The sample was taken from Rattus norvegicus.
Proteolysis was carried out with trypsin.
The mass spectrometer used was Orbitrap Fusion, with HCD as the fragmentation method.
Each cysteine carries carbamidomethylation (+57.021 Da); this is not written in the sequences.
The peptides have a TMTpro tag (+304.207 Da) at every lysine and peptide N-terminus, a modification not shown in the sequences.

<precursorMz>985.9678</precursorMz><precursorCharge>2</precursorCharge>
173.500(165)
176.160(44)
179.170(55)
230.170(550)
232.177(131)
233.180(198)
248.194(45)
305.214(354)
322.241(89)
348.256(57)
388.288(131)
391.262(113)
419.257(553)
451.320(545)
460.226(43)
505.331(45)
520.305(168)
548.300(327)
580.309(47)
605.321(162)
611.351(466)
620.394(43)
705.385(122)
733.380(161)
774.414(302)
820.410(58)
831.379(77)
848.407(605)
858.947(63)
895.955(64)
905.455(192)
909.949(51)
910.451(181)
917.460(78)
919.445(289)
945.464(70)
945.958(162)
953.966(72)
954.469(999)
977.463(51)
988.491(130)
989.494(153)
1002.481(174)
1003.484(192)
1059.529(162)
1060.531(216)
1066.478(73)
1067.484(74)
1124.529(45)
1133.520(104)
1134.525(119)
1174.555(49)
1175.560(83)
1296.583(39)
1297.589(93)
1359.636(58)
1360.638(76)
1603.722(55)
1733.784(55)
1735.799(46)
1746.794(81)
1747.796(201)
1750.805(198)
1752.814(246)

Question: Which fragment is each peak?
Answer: y1 (451.320) | y2 (611.351) | y3 (774.414) | y4 (905.455) | b1 (419.257) | b2 (548.300) | b3 (605.321) | b4 (733.380) | b5 (848.407) | b6 (919.445) | b7 (1066.478) | y5-CH4SO (988.491) | y6-CH4SO (1059.529) | y7-CH4SO (1174.555) | y9-CH4SO (1359.636) | b5-NH3 (831.379) | b7-CH4SO (1002.481) | b8-CH4SO (1133.520) | b9-CH4SO (1296.583) | a1 (391.262) | a2 (520.305) | a4 (705.385) | a5 (820.410) | precursor-CH4SO^2+ (953.966) | tag ion (305.214) | y5-CH4SO isotope (989.494) | b7-CH4SO isotope (1003.484) | b7 isotope (1067.484) | b8-CH4SO isotope (1134.525) | y9-CH4SO isotope (1360.638)

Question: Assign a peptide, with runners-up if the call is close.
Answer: {"NEGQDAM[Oxidation]MYCK": "99%"}